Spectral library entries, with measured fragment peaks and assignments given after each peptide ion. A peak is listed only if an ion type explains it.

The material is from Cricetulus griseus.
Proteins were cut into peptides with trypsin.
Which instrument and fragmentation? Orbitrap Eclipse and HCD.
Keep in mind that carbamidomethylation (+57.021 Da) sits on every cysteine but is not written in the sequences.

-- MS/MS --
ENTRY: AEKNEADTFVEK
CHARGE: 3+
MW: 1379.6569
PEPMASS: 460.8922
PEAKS
120.081 43 <F immonium>
129.102 100 <y1-H2O>
130.086 29 <y1-NH3>
147.113 49 <y1>
173.092 36 <a2>
201.087 22 <b2>
258.145 32 <y2-H2O>
276.155 29 <y2>
375.224 36 <y3>
443.226 13 <b4>
522.293 31 <y4>
572.269 24 <b5>
590.796 15 <y10(2+)>
623.341 30 <y5>
720.358 10 <y6-H2O>
738.368 47 <y6>
1052.490 11 <y9>
Reliability: near certain

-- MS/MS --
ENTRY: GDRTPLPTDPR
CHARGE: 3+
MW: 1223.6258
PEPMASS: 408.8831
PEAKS
158.093 2 <y1-NH3>
175.119 13 <y1>
254.162 2 <y2-H2O>
255.127 5 <b5-H2O(2+)>
255.145 4 <y2-NH3>
264.133 26 <b5(2+)>
272.172 100 <y2>
293.154 5 <y5(2+)>
296.125 4 <internal PTD-H2O>
314.135 10 <internal PTD>
320.675 3 <b6(2+)>
329.157 3 <b3>
402.210 6 <a4>
430.205 12 <b4>
488.247 2 <y4>
567.290 3 <y5-H2O>
585.300 22 <y5>
612.347 14 <a6>
640.342 16 <b6>
Reliability: near certain

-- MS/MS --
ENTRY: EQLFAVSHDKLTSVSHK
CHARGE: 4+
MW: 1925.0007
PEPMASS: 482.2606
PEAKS
240.098 42 <b2-H2O>
353.183 16 <b3-H2O>
446.578 13 <y12(3+)>
470.260 18 <y13(3+)>
519.281 24 <b14(3+)>
557.307 23 <y5>
576.312 26 <y10(2+)>
578.298 100 <b10(2+)>
619.830 49 <y11(2+)>
658.353 23 <y6>
669.364 32 <y12(2+)>
704.882 67 <y13(2+)>
778.416 24 <b14(2+)>
Reliability: near certain